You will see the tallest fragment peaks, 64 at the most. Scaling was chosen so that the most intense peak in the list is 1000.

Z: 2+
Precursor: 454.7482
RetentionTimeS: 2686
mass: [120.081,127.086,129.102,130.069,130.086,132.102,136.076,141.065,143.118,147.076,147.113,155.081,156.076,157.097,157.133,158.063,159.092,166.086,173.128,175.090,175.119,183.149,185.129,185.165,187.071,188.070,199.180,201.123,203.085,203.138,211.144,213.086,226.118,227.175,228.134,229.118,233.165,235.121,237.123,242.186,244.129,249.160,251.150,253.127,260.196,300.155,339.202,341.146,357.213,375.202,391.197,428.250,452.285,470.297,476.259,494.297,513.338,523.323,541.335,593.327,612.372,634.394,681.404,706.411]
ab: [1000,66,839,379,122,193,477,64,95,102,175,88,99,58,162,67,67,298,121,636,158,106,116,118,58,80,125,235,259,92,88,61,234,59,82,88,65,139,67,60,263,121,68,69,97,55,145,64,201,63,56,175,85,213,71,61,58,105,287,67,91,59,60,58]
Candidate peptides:
#1 MALDKIAF - possible
Observed mass: 907.482 Da
Marked peaks: 166.086 = y1, 237.123 = y2, 593.327 = y5, 706.411 = y6, 203.085 = b2, 175.090 = a2, 300.155 = int ALD, 357.213 = int LDK, 428.250 = int ALDK, 470.297 = int LDKI, 120.081 = immonium F

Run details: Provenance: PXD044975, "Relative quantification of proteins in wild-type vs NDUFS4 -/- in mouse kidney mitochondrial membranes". The sample material stems from Mus musculus. Kidney mitochondrial membranes (20 µg) digested with trypsin in 0.5% deoxycholate for 48 h; deoxycholate removed by ethyl acetate extraction; nano C18 reverse-phase LC, 84 min gradient; Q Exactive Plus, HCD top-10 DDA, label-free. Sample conditions: material: kidney mitochondrial membranes; genotype: wild type; health: healthy; time: age 4-5 weeks. Protease used: trypsin. Fragment ions were generated by HCD.